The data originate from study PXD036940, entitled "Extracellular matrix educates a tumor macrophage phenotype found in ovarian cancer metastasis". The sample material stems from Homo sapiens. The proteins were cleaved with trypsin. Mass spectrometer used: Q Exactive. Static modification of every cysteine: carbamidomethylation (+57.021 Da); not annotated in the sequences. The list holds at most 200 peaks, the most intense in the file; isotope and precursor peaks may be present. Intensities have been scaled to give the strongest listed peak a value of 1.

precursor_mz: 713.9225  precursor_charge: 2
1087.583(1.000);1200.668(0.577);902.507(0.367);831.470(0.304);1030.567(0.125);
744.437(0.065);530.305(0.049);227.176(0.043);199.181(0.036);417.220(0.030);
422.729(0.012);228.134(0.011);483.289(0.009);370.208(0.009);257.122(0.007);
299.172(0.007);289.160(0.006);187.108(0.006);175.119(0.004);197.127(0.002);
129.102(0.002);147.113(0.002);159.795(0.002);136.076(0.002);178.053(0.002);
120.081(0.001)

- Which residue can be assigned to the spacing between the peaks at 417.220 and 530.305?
  Here the gap is 113.085, a match for leucine or isoleucine (L/I) with its residue mass of 113.084.

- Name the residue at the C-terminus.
  Arginine, i.e. R.

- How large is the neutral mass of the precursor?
  1425.830 Da, which is the difference m/z − 1.00728 multiplied by 2.

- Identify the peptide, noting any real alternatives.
  1. LLLGGAASTLLQNR, probability 99%

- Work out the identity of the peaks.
  1087.583 y11, 1200.668 y12, 902.507 y8, 831.470 y7, 1030.567 y10, 744.437 y6, 530.305 y4, 227.176 b2, 199.181 a2, 417.220 y3, 228.134 internal LGG, 257.122 internal GGAA, 299.172 internal LGGA, 289.160 y2, 175.119 y1

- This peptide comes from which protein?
  2-hydroxyacyl-CoA lyase 2 (ILVBL, A1L0T0), residues 144 to 157.

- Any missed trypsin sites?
  Missed sites: 0.

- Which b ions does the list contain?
  b2.